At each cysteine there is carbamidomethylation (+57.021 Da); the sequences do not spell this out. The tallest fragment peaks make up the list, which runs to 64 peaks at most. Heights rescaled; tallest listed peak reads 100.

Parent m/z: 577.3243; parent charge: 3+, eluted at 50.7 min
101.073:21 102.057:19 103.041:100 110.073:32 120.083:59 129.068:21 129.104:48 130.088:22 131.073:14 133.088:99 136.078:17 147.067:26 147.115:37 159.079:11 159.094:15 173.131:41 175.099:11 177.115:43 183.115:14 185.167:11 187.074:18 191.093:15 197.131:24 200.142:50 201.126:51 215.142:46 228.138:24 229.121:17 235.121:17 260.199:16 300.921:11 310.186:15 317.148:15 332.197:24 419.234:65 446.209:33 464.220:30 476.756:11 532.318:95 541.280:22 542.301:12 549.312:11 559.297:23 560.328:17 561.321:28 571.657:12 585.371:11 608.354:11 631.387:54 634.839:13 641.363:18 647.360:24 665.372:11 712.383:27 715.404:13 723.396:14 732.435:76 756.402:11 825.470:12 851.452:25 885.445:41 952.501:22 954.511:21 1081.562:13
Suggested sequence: EVVHSILTGAYHYLK, 98%
PTMs: none; Formula: C81H124N20O22; Theoretical neutral mass: 1728.9199 Da; Precursor mass error: +18.0 ppm; Intensity explained: 21%; Bonds covered: 8 of 14; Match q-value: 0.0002; Source protein: Class I SAM-dependent methyltransferase (RAK27_12575, A0AAW9K4J4); Protein positions: 141-155; Species: Carnobacterium maltaromaticum; Residues the ladder does not order: E1-V2, V3-I6, G9-A10, H12-Y13
Assignments:
101.073 21 unknown
102.057 19 a1
103.041 100 unknown
110.073 32 immonium H
120.083 59 unknown
129.068 21 unknown
129.104 48 y1-H2O
130.088 22 y1-NH3
131.073 14 unknown
133.088 99 unknown
136.078 17 immonium Y
147.067 26 unknown
147.115 37 y1
159.079 11 unknown
159.094 15 unknown
173.131 41 unknown
175.099 11 unknown
177.115 43 unknown
183.115 14 unknown
185.167 11 unknown
187.074 18 unknown
191.093 15 unknown
197.131 24 unknown
200.142 50 unknown
201.126 51 a2
215.142 46 unknown
228.138 24 unknown
229.121 17 b2
235.121 17 unknown
260.199 16 y2
300.921 11 unknown
310.186 15 unknown
317.148 15 unknown
332.197 24 unknown
419.234 65 unknown
446.209 33 unknown
464.220 30 unknown
476.756 11 y8^2
532.318 95 unknown
541.280 22 unknown
542.301 12 unknown
549.312 11 unknown
559.297 23 unknown
560.328 17 y4
561.321 28 unknown
571.657 12 unknown
585.371 11 unknown
608.354 11 unknown
631.387 54 unknown
634.839 13 unknown
641.363 18 unknown
647.360 24 b6-H2O
665.372 11 b6
712.383 27 unknown
715.404 13 unknown
723.396 14 y5
732.435 76 unknown
756.402 11 unknown
825.470 12 unknown
851.452 25 y7
885.445 41 unknown
952.501 22 y8
954.511 21 unknown
1081.562 13 unknown
Probably co-isolated: NLDKAVDELTVISGQK (3+), giving 228.138: b2, 332.197: y3, 419.234: y4, 532.318: y5, 542.301: b5, 631.387: y6, 732.435: y7, 756.402: b7, 885.445: b8

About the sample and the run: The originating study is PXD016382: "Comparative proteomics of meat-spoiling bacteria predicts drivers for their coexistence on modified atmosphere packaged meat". Sample details: material: bacterial cells; medium: meat simulation medium; time: exponential growth phase. Proteins were cut into peptides with trypsin. Run on Q Exactive HF-X, fragmented with HCD.